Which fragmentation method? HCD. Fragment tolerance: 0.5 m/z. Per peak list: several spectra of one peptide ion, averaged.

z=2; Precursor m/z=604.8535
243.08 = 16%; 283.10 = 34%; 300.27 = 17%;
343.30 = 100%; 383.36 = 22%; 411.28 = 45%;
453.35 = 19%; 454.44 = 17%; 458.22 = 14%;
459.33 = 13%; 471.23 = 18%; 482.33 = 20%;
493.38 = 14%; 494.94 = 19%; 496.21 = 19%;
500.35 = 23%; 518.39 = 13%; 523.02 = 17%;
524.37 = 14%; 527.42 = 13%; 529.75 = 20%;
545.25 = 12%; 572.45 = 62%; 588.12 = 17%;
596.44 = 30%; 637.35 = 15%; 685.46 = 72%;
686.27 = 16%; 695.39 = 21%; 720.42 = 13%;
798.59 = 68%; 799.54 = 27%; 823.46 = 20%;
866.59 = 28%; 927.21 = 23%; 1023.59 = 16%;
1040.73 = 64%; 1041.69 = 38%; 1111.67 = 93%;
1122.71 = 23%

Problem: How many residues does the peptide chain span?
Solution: It contains 11 residues.

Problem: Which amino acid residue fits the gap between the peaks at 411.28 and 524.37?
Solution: A difference of 113.09 is observed; it matches leucine or isoleucine (L/I), residue mass 113.08.

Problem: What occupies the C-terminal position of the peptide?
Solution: That is lysine (K).

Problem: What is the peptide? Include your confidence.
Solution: {"PANQLLTQPVK": 0.99}

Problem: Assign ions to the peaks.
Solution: 343.30 -> y3 | 471.23 -> y4 | 572.45 -> y5 | 685.46 -> y6 | 798.59 -> y7 | 1040.73 -> y9 | 1111.67 -> y10 | 283.10 -> b3 | 411.28 -> b4 | 524.37 -> b5 | 637.35 -> b6 | 866.59 -> b8 | 453.35 -> y4-18 | 720.42 -> b7-18 | 383.36 -> a4 | 686.27 -> y6 isotope | 799.54 -> y7 isotope | 1041.69 -> y9 isotope

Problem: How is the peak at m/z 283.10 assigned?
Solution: m/z 283.10 is b3: the first 3 residues (PAN), charge 1+.

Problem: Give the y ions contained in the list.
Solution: y3, y4, y5, y6, y7, y9 and y10.

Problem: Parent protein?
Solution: Mannose-6-phosphate isomerase (manA, P00946), residues 297 to 307.

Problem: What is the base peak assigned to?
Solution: The annotation at m/z 343.30 is y3, which stands for the last 3 residues (PVK), charge 1+.